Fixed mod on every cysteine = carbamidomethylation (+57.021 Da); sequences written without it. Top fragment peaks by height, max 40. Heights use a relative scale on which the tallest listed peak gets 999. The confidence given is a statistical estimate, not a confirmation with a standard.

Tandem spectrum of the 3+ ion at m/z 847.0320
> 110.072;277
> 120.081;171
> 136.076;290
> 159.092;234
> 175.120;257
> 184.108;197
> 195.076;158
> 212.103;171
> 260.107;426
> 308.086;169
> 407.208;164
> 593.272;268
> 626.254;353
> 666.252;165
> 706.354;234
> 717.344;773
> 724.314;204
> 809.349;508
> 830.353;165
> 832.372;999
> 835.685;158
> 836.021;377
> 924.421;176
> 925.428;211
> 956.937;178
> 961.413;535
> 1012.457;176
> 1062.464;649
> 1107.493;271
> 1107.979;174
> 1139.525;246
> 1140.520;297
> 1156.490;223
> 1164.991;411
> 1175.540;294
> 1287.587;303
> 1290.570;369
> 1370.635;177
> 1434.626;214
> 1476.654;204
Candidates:
* NPNGDEGLEHWDLTEN[Deamidated]GGNQWR	99%
PTMs: deamidation on N16
Calculated mass: 2538.0796 Da
Backbone bonds with an ion: 10 of 21
From protein: F-box only protein 2 (fbxo2, B0BLX4)
Position in protein: 8-29
Protein's organism: Danio rerio
Peak labels: immonium H = 110.072, immonium W = 159.092, y1 = 175.120, a2 = 184.108, b2-NH3 = 195.076, b2 = 212.103, b7-H2O = 666.252, y6 = 717.344, y7 = 832.372, y16++ = 956.937, y8 = 961.413, y17-H2O++ = 1012.457, y9 = 1062.464, y10 = 1175.540, y11 = 1290.570, y12 = 1476.654

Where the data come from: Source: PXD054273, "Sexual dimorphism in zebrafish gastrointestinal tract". Species of origin: Danio rerio. Recorded for this sample: material: gastrointestinal tract. Digest: trypsin. Fragmentation by HCD; spectra measured on Q Exactive HF.